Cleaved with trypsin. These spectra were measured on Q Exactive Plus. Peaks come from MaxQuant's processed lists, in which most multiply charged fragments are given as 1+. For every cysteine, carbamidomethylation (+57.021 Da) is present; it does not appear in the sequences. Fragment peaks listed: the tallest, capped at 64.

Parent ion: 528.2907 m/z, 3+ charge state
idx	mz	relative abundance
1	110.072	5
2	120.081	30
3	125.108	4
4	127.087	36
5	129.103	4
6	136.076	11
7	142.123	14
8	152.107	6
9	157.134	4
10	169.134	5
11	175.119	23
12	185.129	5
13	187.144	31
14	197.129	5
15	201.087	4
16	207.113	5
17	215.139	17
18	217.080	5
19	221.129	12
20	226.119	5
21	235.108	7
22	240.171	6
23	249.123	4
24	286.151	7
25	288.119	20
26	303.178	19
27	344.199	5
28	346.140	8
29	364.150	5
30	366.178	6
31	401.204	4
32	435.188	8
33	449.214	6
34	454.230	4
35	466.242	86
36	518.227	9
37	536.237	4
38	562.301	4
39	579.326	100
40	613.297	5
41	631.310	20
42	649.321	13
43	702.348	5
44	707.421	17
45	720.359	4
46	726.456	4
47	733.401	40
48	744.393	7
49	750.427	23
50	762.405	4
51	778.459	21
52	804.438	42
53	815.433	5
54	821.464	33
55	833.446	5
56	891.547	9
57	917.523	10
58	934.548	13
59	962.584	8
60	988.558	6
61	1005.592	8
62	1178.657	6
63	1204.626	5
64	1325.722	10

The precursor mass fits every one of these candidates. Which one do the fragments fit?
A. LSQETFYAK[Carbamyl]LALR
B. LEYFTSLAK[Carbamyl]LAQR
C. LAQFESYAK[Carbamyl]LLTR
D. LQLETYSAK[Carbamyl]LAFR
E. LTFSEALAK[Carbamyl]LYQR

Option E.

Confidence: 90%
Fragment annotation: y1 (175.119) | y2 (303.178) | y3 (466.242) | y4 (579.326) | y5 (750.427) | y6 (821.464) | y7 (934.548) | y8 (1005.592) | b2 (215.139) | b6 (649.321) | b7 (762.405) | b8 (833.446) | y2-NH3 (286.151) | y3-NH3 (449.214) | y4-NH3 (562.301) | y5-NH3 (733.401) | y6-NH3 (804.438) | y7-NH3 (917.523) | y8-NH3 (988.558) | y10-NH3 (1204.626) | b2-H2O (197.129) | b3-H2O (344.199) | b6-H2O (631.310) | b7-H2O (744.393) | b8-H2O (815.433) | a2 (187.144) | AL-CO internal (157.134) | AL internal (185.129) | EA internal (201.087) | FS-CO internal (207.113) | SE internal (217.080) | TF-CO internal (221.129) | FS internal (235.108) | TF internal (249.123) | SEA internal (288.119) | FSE-H2O internal (346.140) | FSE internal (364.150) | SEAL internal (401.204) | FSEA internal (435.188) | imm F (120.081) | imm Y (136.076)